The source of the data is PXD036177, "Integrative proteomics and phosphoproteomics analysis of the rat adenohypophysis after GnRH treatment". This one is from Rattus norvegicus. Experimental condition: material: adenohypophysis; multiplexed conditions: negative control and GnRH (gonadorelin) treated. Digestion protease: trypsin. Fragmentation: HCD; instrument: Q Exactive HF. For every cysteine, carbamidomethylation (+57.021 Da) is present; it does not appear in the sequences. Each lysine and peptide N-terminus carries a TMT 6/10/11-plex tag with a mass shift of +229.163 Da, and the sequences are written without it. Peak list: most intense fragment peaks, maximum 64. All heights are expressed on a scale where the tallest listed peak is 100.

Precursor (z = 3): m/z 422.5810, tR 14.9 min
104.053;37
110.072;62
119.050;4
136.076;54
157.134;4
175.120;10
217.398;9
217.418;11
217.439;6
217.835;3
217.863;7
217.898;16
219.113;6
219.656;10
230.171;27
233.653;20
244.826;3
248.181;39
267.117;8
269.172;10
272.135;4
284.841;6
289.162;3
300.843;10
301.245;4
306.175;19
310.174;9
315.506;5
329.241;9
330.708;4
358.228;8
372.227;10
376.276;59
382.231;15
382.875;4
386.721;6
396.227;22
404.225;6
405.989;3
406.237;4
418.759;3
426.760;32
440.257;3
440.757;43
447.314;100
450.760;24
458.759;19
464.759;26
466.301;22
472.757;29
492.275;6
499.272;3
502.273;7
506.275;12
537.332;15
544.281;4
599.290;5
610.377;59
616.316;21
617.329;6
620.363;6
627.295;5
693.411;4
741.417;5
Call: VHALNNVNR
Est. probability: 99%
Mods: only the fixed ones; Precursor mass error: +0.7 ppm; Cleavages seen: 7 of 8; From protein: Utrophin (Utrn, G3V7L1); Protein positions: 87-95; Protein's organism: Rattus norvegicus
Peak assignments: 175.12 y1, 289.16 y2, 502.27 y4, 616.32 y5, 329.24 b1, 466.30 b2, 233.65 b2²⁺, 537.33 b3, 269.17 b3²⁺, 272.14 y2-NH3, 599.29 y5-NH3, 301.25 a1, 110.07 immonium H, 230.17 intact tag